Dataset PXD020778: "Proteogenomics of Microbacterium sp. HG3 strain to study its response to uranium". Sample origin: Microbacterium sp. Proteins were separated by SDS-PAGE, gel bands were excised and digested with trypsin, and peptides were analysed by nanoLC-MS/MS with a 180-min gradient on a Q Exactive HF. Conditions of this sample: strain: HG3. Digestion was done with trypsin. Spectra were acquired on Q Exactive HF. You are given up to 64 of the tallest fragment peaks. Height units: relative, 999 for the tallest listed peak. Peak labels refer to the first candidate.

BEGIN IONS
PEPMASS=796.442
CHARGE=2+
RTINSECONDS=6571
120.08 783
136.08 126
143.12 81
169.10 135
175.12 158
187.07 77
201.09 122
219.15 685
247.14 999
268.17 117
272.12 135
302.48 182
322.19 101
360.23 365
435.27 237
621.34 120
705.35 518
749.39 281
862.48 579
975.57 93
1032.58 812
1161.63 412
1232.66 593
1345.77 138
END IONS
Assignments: 120.08 immonium F; 175.12 y(1); 187.07 int. EG; 201.09 int. AE; 219.15 a(2); 247.14 b(2); 322.19 y(2); 360.23 b(3); 435.27 y(3); 621.34 y(5); 749.39 y(6); 862.48 y(7); 975.57 y(8); 1032.58 y(9); 1161.63 y(10); 1232.66 y(11); 1345.77 y(12)
Peptide call: VFIAEGILQADIFR, 90%
Modifications: none | Monoisotopic mass: 1590.8770 Da | Share of listed intensity explained: 84% | Neutral mass: 1590.869 Da